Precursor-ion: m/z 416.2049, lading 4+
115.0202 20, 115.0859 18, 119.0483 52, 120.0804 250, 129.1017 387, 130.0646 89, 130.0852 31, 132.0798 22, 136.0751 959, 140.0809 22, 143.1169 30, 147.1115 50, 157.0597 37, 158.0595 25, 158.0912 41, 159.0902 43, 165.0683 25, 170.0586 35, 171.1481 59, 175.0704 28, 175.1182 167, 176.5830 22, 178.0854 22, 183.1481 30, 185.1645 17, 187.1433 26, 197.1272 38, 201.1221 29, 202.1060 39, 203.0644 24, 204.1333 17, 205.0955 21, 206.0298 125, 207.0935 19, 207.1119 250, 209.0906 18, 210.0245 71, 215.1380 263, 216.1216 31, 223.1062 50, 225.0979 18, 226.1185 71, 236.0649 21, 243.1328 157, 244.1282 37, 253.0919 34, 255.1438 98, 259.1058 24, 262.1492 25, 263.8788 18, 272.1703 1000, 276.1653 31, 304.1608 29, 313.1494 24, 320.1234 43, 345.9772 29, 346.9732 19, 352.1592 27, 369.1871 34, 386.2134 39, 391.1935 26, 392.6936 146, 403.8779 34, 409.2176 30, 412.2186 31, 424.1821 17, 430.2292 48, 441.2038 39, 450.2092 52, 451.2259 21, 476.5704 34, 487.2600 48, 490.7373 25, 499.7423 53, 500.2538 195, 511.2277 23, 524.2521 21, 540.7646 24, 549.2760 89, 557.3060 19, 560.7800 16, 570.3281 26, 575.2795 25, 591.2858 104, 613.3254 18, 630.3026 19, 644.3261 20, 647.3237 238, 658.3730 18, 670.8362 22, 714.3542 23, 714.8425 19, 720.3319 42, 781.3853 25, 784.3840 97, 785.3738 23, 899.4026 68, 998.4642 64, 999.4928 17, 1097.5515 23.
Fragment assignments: 175.1182 is y_1; 272.1703 is y_2; 386.2134 is y_3; 500.2538 is y_4; 647.3237 is y_5; 784.3840 is y_6; 392.6936 is y_6++; 899.4026 is y_7; 450.2092 is y_7++; 998.4642 is y_8; 499.7423 is y_8++; 1097.5515 is y_9; 549.2760 is y_9++; 613.3254 is y_10++; 409.2176 is y_10+++; 670.8362 is y_11++; 714.3542 is y_12++; 476.5704 is y_12+++; 158.0912 is y_1-NH3; 255.1438 is y_2-NH3; 369.1871 is y_3-NH3; 630.3026 is y_5-NH3; 441.2038 is y_7-H2O++; 490.7373 is y_8-H2O++; 540.7646 is y_9-NH3++; 207.1119 is a_2; 175.0704 is internal SD-CO; 203.0644 is internal SD; 225.0979 is internal DH-CO; 244.1282 is internal DK; 253.0919 is internal DH; 352.1592 is internal VDH; 430.2292 is internal SDKV; 451.2259 is internal VVDH; 120.0804 is imm(F); 136.0751 is imm(Y)
Putative peptide: AYSDKVVDHFNNPR (confident, 99%)
Modified residues: none
Calculated mass: 1660.7958 Da
Share of listed intensity explained: 61%
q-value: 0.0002
From protein: Iron-sulfur cluster assembly scaffold protein IscU (iscU, A0A0K2GID4)
Organism: Nitrospira moscoviensis
Precursor neutral mass: 1660.790 Da
Residues the ladder does not order: A1-Y2

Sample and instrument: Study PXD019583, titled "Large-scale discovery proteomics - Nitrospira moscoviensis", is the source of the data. Source organism: Nitrospira moscoviensis. Conditions of this sample: run type: fraction series; strain: M-1; genome: NZ_CP011801.1; material: cells; medium: NOB mineral salts medium with nitrite; setting: membrane bioreactor, steady state; extract: soluble protein fraction, high pH reversed-phase fractionated; fraction: high pH fraction 3. Enzyme: trypsin. Which instrument? Q Exactive.